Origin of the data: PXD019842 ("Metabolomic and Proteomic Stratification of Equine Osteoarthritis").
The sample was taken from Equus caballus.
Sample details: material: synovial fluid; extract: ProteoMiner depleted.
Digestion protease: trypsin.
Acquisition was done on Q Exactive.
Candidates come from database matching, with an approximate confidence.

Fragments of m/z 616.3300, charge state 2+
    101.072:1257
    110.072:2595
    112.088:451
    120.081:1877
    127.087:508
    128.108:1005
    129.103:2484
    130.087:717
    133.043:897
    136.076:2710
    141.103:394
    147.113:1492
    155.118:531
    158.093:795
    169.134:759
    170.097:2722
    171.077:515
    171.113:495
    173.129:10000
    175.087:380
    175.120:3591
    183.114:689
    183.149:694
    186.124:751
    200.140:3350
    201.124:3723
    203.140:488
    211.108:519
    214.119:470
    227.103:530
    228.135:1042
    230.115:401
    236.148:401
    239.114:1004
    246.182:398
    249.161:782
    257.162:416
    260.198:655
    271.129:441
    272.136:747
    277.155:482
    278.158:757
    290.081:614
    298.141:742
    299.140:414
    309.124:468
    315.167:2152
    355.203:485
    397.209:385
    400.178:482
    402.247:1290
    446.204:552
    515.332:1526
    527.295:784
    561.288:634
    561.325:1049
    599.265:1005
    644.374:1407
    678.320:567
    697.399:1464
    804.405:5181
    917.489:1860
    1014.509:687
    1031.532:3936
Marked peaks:
immonium R-NH3 112.088
immonium C(cam) 133.043
y(1)-NH3 158.093
IG internal 171.113
a(2) 173.129
y(1) 175.120
b(2)-H2O 183.114
VN-CO internal 186.124
NI-CO internal 200.140
b(2) 201.124
VN internal 214.119
NI internal 228.135
y(2)-NH3 257.162
C[+57.0215]E internal 290.081
b(3)-NH3 298.141
b(3) 315.167
y(4) 402.247
y(5) 515.332
y(6) 644.374
y(7) 804.405
y(8) 917.489
y(9)-NH3 1014.509
y(9) 1031.532
Suggested sequence: TVNIC[+57.0215]EIGAVR - 99%
Theoretical neutral mass: 1230.6391 Da; Intensity explained: 56%; Bond coverage: 7 of 10; Source protein: Complement component C6 (C6, A0A5F5PZ48); Residues: 928-938; Species: Equus caballus